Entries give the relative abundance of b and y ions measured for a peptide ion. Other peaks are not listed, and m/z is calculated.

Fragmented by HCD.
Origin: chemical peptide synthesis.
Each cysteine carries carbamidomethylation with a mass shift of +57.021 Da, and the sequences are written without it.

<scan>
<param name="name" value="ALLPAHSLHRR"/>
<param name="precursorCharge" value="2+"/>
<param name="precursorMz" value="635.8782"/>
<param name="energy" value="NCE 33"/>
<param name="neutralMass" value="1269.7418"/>
<mass>175.12 185.13 298.21 403.23 438.75 487.28 543.82 600.36 603.36 973.54 1096.64</mass>
<i>80 39 7 8 4 100 23 4 79 25 14</i>
<label>"y1" "b2" "b3" "y6^2+" "y7^2+" "y8^2+" "y9^2+" "y10^2+" "b6" "y8" "b10"</label>
</scan>

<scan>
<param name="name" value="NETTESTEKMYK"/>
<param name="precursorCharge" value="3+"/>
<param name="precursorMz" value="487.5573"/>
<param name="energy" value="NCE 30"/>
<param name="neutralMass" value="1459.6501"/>
<mass>147.11 244.09 310.18 400.20 441.22 443.72 508.24 558.77 569.31 609.29 673.81 698.35 799.40 886.43 1015.48</mass>
<i>50 30 24 16 19 59 38 100 22 78 6 14 23 66 41</i>
<label>"y1" "b2" "y2" "y6^2+" "y3" "y7^2+" "y8^2+" "y9^2+" "y4" "y10^2+" "y11^2+" "y5" "y6" "y7" "y8"</label>
</scan>

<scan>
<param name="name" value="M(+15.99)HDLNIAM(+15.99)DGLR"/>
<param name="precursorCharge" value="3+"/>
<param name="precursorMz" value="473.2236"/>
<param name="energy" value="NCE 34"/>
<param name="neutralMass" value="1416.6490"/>
<mass>175.12 257.11 285.10 288.20 304.15 314.13 339.67 345.22 370.67 396.21 400.13 406.19 460.25 513.21 607.29 627.26 678.32 740.34 791.41 811.38 905.45</mass>
<i>13 2 19 2 3 8 4 56 4 1 20 1 39 22 57 100 30 29 2 4 1</i>
<label>"y1" "b4^2+" "b2" "y2" "y5^2+" "b5^2+" "y6^2+" "y3" "b6^2+" "y7^2+" "b3" "b7^2+" "y4" "b4" "y5" "b5" "y6" "b6" "y7" "b7" "y8"</label>
</scan>

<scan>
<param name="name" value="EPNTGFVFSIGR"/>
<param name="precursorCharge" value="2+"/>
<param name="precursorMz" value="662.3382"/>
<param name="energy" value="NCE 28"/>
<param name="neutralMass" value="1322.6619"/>
<mass>175.12 227.10 232.14 339.70 341.15 345.22 413.23 432.26 442.19 492.27 499.21 549.29 579.32 597.82 646.28 678.39 745.35 825.46 882.48 892.42 983.53 1097.57</mass>
<i>4 3 34 1 1 13 1 48 3 1 1 2 100 13 2 85 1 43 83 1 20 12</i>
<label>"y1" "b2" "y2" "y6^2+" "b3" "y3" "y7^2+" "y4" "b4" "y9^2+" "b5" "y10^2+" "y5" "y11^2+" "b6" "y6" "b7" "y7" "y8" "b8" "y9" "y10"</label>
</scan>